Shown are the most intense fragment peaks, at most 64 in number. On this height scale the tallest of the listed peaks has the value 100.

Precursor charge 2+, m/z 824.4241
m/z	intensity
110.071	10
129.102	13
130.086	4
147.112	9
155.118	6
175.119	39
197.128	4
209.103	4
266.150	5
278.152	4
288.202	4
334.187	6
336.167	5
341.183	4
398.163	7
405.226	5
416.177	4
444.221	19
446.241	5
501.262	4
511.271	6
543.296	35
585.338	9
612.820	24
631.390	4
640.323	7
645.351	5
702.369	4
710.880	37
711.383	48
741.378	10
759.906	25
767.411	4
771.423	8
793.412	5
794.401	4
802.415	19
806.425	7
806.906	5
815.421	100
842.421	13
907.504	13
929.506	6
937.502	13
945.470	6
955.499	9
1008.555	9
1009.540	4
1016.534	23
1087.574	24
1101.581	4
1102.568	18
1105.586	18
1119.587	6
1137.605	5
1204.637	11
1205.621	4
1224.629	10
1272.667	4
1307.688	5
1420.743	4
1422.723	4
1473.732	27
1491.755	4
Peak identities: 175.119 -> y1 +R; 444.221 -> y4 +PGD; 802.415 -> y7 +TTR; 1119.587 -> y10 +FLG; 645.351 -> y12^2 +GI; 759.906 -> y15^2 +GTA; 416.177 -> b5; 1204.637 -> b12; 1473.732 -> b15 +PGD; 955.499 -> y9-NH3; 1101.581 -> y10-H2O; 1102.568 -> y10-NH3; 1272.667 -> y12-NH3; 398.163 -> b5-H2O; 815.421 -> parent-H2O^2
Candidate sequences:
- EGTAGIFLGTTRPGDR (confidence 0.90)
Modifications: none | Formula: C70H114N22O24 | Calculated mass: 1646.8376 Da | Matched intensity: 38% | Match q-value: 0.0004 | Source protein: SLA1 homology domain-containing protein (Amuc_1423, B2UKX2) | Protein positions: 194-209 | Organism: Akkermansia muciniphila | Order not fixed by the main ion series: G2-A4, F7-G9, T10-R12, P13-D15

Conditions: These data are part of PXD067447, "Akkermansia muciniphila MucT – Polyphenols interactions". Sampled organism(s): Akkermansia muciniphila ATCC BAA-835. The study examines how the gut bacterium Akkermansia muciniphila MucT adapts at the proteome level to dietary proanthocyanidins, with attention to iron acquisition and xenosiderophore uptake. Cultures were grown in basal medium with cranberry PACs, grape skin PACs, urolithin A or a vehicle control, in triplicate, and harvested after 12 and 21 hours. Recorded for this sample: strain: MucT (ATCC BAA-835); material: cells; medium: basal medium; treatment: vehicle control; time: 21 h. The protease here was trypsin. Fragmentation by HCD; spectra measured on Orbitrap Exploris 480.